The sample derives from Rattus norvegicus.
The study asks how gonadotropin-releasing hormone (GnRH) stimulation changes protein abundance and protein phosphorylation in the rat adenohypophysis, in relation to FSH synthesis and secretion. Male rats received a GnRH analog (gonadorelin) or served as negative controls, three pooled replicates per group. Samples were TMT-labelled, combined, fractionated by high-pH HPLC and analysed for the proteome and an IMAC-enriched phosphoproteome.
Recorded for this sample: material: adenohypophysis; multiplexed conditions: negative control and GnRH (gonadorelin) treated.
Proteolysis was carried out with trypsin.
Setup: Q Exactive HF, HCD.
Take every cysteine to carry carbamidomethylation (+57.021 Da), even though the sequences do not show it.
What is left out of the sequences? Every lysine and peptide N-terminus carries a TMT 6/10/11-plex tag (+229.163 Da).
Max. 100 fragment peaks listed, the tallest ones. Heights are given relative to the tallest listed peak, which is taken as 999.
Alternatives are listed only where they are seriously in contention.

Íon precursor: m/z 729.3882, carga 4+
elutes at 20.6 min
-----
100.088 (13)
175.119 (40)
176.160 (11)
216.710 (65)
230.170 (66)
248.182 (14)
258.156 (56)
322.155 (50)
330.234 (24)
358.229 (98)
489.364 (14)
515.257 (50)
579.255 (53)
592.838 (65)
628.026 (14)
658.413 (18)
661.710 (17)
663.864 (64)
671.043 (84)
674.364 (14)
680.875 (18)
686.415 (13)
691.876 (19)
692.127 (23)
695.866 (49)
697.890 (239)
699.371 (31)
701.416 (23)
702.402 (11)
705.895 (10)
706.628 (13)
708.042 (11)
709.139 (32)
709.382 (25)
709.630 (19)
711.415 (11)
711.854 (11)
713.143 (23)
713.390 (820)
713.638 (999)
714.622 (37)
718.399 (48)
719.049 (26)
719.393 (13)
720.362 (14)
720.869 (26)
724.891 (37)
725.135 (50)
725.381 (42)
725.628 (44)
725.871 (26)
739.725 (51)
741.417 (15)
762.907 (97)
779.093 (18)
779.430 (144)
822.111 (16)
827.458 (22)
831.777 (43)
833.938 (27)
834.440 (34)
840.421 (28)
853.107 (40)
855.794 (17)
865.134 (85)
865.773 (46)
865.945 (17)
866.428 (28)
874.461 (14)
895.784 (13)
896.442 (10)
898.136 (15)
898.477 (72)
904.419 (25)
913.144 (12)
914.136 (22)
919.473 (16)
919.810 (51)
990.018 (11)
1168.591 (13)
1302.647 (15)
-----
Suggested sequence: QPQDKEPQDKEPLDQEM(+15.99)R
Confidence in the match: very strong
PTMs: oxidation on M17
Elemental formula: C115[13C]12H207N30[15N]3O42S
Error: +4.3 ppm
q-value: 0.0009
Taxon: Rattus norvegicus
Order taken from the database: P2-D4, K5-E6, P7-D9, P12-D14
Assigned peaks: 175.12: y1, 230.17: intact tag, 258.16: y2-CH4SO, 322.16: y2, 330.23: a1, 358.23: b1, 515.26: y4-CH4SO, 579.26: y4, 592.84: b6++, 628.03: b10+++, 663.86: y9-CH4SO++, 671.04: b11+++, 695.87: y9++, 713.39: prec-CH4SO++++, 713.64: prec-CH4SO++++ 13C, 724.89: prec-H2O++++, 725.14: prec-NH3++++, 725.38: prec-NH3++++ 13C, 725.63: prec-NH3++++ 13C2, 739.73: y14+++, 762.91: b9++, 779.43: b14+++, 822.11: b15+++, 840.42: y7-CH4SO, 853.11: y17+++, 865.13: b16+++, 904.42: y7, 914.14: b17+++